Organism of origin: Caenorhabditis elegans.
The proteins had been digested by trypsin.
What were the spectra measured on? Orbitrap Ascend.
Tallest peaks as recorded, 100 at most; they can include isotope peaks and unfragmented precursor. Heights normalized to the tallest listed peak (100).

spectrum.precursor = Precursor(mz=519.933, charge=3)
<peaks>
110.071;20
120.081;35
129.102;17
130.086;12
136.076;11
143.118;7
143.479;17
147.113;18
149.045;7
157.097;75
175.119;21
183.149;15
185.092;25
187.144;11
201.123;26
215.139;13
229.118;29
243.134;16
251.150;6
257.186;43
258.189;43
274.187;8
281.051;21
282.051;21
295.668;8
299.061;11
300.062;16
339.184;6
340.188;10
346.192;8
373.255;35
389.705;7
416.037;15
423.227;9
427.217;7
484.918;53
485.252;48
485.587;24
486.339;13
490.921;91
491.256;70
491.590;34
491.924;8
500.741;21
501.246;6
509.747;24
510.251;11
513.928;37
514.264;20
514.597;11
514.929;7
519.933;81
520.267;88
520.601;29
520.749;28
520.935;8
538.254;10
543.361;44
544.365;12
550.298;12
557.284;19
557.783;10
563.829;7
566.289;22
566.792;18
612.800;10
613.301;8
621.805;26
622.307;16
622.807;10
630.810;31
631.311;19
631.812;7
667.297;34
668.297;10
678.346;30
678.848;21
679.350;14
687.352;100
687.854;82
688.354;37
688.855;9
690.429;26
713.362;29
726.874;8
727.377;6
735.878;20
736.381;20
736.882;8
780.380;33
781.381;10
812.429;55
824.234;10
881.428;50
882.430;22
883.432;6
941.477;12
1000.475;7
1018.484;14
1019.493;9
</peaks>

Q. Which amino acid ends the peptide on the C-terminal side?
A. K, that is, lysine.

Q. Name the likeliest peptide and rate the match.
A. SPLEIHTIEDM(diox)IK
Probability: 90%

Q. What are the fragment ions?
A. [(687.352, "y11++"), (490.921, "y12+++"), (520.267, "parent+++ isotope"), (687.854, "y11++ isotope"), (519.933, "parent+++"), (157.097, "a2"), (491.256, "y12+++ isotope"), (881.428, "y7"), (513.928, "parent-H2O+++"), (688.354, "y11++ 2nd isotope"), (491.590, "y12+++ 2nd isotope"), (667.297, "y5"), (780.380, "y6"), (630.810, "y10++"), (678.346, "y11-H2O++"), (520.601, "parent+++ 2nd isotope"), (621.805, "y10-H2O++"), (185.092, "b2"), (509.747, "y8++"), (566.289, "y9++"), (882.430, "y7 isotope"), (500.741, "y8-H2O++"), (678.848, "y11-H2O++ isotope"), (110.071, "imm H"), (514.264, "parent-H2O+++ isotope"), (735.878, "y12++"), (736.381, "y12++ isotope"), (557.284, "y9-H2O++"), (631.311, "y10++ isotope"), (566.792, "y9++ isotope"), (147.113, "y1"), (129.102, "y1-H2O"), (243.134, "internal LE"), (622.307, "y10-H2O++ isotope"), (1018.484, "y8"), (679.350, "y11-H2O++ 2nd isotope"), (215.139, "internal TI"), (130.086, "y1-NH3"), (187.144, "internal TI-CO"), (510.251, "y8++ isotope"), (514.597, "parent-H2O+++ 2nd isotope"), (538.254, "y4"), (668.297, "y5 isotope"), (781.381, "y6 isotope"), (622.807, "y10-H2O++ 2nd isotope"), (557.783, "y9-H2O++ isotope"), (340.188, "internal PLE"), (688.855, "y11++ 3rd isotope"), (423.227, "y3"), (1019.493, "y8 isotope"), (491.924, "y12+++ 3rd isotope"), (520.935, "parent+++ 3rd isotope"), (726.874, "y12-H2O++"), (736.882, "y12++ 2nd isotope"), (427.217, "b4"), (514.929, "parent-H2O+++ 3rd isotope"), (631.812, "y10++ 2nd isotope"), (389.705, "b7++"), (1000.475, "y8-H2O"), (251.150, "internal IH"), (883.432, "y7 2nd isotope"), (501.246, "y8-H2O++ isotope"), (339.184, "b6++"), (727.377, "y12-H2O++ isotope")]